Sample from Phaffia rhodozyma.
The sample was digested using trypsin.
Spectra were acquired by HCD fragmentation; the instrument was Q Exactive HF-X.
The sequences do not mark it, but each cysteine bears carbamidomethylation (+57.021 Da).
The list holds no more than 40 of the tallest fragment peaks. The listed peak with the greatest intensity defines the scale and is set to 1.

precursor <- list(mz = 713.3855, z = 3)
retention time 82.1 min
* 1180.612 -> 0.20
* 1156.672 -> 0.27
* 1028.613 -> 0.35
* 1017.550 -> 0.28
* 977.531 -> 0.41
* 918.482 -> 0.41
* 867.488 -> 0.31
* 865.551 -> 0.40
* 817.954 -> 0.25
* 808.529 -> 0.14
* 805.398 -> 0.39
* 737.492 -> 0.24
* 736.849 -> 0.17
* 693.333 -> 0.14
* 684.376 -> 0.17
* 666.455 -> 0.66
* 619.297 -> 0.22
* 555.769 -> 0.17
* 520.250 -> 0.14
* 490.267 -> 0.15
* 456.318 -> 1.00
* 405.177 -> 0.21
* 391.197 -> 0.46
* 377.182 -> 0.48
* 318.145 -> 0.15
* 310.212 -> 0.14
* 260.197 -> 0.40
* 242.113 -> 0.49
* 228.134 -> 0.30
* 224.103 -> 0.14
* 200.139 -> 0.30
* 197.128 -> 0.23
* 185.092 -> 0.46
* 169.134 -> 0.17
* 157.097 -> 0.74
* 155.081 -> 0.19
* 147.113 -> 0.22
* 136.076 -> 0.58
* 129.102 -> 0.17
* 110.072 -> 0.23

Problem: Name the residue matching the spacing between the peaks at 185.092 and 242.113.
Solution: Delta = 57.021; match: glycine (G) (residue mass 57.021).

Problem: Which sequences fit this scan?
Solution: SPGYVNLNHGAYGAAPLPVLK
Assignment confidence: 99%
Close rivals: none close

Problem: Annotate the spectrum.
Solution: imm. H = 110.072, y1-18 = 129.102, imm. Y = 136.076, y1 = 147.113, internal PG = 155.081, a2 = 157.097, internal PV-28 = 169.134, b2 = 185.092, internal PV = 197.128, internal NL-28 = 200.139, b3-18 = 224.103, internal NL = 228.134, b3 = 242.113, y2 = 260.197, internal LPV = 310.212, internal PGY = 318.145, a4 = 377.182, b4 = 405.177, y4 = 456.318, internal YVNL = 490.267, b10^2 = 520.250, b11^2 = 555.769, y6 = 666.455, y20^3 = 684.376, b15^2 = 736.849, y7 = 737.492, y8 = 808.529, y16^2 = 817.954, y9 = 865.551, y17^2 = 867.488, y19^2 = 977.531, y20-17^2 = 1017.550, y10 = 1028.613, y12 = 1156.672